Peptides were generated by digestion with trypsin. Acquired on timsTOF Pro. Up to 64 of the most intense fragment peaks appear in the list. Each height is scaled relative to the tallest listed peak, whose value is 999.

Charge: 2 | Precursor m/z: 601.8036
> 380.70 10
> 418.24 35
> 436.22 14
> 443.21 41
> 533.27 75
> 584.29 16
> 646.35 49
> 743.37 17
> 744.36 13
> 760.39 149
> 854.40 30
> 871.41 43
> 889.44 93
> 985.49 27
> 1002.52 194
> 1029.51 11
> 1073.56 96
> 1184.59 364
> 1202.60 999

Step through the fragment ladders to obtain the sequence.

Precursor m/z 601.8036, charge 2+, neutral mass 1201.593 Da.

Series: y; read from: C-terminus; start: water plus a proton (19.018):
y 418.24: +399.22 = an open gap
y 533.27: +115.03 = D
y 646.35: +113.08 = L/I
y 760.39: +114.04 = N
y 889.44: +129.05 = E
y 1002.52: +113.08 = L/I
y 1073.56: +71.04 = A
Remainder from the last y ion to MH+: 129.04 = E

That gives EALENLD[gap 399.22]; these steps do not settle the rest. I and L are not distinguished.

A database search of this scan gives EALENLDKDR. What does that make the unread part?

KDR accounts for the 399.22 gap (calc. 399.223).
The whole peptide comes to 1201.594 Da, against 1201.593 measured.

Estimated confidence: firm
Peak labels: 418.24 (y3), 533.27 (y4), 646.35 (y5), 760.39 (y6), 380.70 (y6^2), 889.44 (y7), 1002.52 (y8), 1073.56 (y9), 443.21 (b4), 743.37 (y6-NH3), 436.22 (y7-H2O^2), 985.49 (y8-NH3), 1202.60 (precursor)